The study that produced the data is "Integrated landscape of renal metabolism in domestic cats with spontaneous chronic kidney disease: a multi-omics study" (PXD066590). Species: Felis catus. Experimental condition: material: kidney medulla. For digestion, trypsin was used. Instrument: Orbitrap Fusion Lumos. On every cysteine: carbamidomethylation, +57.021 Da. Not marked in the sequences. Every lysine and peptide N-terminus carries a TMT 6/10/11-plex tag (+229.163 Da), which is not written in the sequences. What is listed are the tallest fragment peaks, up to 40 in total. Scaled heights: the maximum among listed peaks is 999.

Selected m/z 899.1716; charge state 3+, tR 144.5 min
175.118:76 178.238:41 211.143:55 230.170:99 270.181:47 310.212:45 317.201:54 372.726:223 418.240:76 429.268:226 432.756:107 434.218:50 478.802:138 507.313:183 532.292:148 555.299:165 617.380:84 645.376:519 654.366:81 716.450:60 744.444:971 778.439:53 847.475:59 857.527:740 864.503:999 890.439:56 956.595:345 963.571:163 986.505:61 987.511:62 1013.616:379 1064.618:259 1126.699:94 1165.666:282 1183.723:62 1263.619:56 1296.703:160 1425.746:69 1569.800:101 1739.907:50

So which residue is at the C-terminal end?
Arginine, R.

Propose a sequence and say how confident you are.
SGGTLVLVGLGSEMTTVPLVHAATR [99%]

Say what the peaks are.
y8 864.503, b6 744.444, b7 857.527, b5 645.376, b9 1013.616, b8 956.595, y11 1165.666, y10 1064.618, y5 555.299, y9 963.571, y12 1296.703, b4 532.292, y8^2 432.756, y15 1569.800, tag ion 230.170, b10 1126.699, a5 617.380, y6 654.366, y1 175.118, y4 418.240, y13 1425.746, b11 1183.723, a6 716.450, y8-NH3 847.475, int. PL 211.143, b1 317.201, y17 1739.907, int. LVG 270.181, int. VPL 310.212